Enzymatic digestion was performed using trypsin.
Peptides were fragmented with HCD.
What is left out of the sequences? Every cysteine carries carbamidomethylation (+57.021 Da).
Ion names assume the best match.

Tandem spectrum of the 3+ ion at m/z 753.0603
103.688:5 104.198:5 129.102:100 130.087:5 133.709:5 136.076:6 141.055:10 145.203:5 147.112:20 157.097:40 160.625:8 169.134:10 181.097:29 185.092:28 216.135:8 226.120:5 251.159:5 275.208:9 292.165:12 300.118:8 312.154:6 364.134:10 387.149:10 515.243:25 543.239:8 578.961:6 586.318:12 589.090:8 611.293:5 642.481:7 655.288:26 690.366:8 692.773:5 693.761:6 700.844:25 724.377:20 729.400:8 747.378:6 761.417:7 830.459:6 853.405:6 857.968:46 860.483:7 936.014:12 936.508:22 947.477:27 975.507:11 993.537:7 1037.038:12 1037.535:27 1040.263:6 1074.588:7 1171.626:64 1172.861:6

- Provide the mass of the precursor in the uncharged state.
  First m/z − 1.00728, then × 3: 2256.159 Da.

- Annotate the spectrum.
  147.112 y1
275.208 y2
761.417 y7
860.483 y8
975.507 y9
1074.588 y10
1171.626 y11
586.318 y11++
729.400 y14++
857.968 y17++
936.014 y19++
993.537 y20++
1037.038 y21++
185.092 b2
387.149 b4
543.239 b6
129.102 y1-H2O
130.087 y1-NH3
853.405 b10-H2O
157.097 a2
515.243 a6
747.378 precursor-NH3+++
216.135 int SK
300.118 int PSN[Deamidated]
312.154 int PVD
1037.535 y21++ 13C

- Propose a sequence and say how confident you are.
  SPSN[Deamidated]GVGSLASKPVDVASDNVKK
Conf.: high, 99%

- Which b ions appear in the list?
  b2, b4 and b6.

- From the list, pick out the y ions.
  y1, y2, y7, y8, y9, y10, y11, y14, y17, y19, y20 and y21.

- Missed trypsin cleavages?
  It contains 1, located after K22.